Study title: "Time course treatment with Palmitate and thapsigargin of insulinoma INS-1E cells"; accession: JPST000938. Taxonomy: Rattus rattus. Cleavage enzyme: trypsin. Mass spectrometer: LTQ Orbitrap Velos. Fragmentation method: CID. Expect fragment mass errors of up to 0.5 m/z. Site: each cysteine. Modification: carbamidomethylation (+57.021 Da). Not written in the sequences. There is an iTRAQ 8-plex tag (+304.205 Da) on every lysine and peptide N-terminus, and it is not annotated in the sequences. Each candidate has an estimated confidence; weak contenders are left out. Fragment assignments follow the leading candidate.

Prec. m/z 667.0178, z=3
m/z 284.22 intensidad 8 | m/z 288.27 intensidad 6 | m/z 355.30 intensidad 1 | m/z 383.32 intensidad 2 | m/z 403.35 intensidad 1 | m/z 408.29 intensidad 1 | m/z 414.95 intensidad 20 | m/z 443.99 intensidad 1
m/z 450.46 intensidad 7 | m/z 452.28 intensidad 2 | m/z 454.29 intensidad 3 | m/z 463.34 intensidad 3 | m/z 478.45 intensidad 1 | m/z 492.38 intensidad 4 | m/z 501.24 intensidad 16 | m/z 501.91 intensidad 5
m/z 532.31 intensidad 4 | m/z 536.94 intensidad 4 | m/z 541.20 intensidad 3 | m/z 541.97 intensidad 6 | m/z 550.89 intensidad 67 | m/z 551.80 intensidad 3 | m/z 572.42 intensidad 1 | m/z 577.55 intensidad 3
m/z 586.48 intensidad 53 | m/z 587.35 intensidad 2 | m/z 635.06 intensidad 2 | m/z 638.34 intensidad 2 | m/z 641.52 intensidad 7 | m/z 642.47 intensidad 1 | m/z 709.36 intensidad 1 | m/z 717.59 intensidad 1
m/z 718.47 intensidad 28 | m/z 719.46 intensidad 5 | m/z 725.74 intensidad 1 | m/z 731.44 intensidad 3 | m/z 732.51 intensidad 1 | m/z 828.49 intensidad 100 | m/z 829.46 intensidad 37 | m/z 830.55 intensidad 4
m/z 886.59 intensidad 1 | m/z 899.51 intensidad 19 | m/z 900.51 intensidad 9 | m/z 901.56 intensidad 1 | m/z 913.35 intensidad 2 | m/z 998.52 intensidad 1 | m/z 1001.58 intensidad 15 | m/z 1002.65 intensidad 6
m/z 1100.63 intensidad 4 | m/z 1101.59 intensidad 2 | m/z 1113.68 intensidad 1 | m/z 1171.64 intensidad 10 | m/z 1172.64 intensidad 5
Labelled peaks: y2 = 288.27 | y7^2 = 414.95 | y8^2 = 450.46 | b2 = 463.34 | b8-18^2 = 492.38 | b8^2 = 501.24 | b9-18^2 = 541.97 | b9^2 = 550.89 | b10-18^2 = 577.55 | b10^2 = 586.48 | y12^2 = 641.52 | b5 = 718.47 | b5+i = 719.46 | y6 = 731.44 | y6+i = 732.51 | y7 = 828.49 | y7+i = 829.46 | b7 = 886.59 | y8 = 899.51 | y8+i = 900.51 | b8 = 1001.58 | b8+i = 1002.65 | b9 = 1100.63 | b9+i = 1101.59 | y10 = 1113.68 | b10 = 1171.64 | b10+i = 1172.64
Top hit: SASPAPADVAPAQEDLR
Confidence: secure, 99%
Alternatives: nothing close
Formula: C78[13C]7H139N24[15N]O30 | Theoretical neutral mass: 1998.0325 Da | Bond coverage: 8 of 16 | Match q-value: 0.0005 | Precursor neutral mass: 1998.032 Da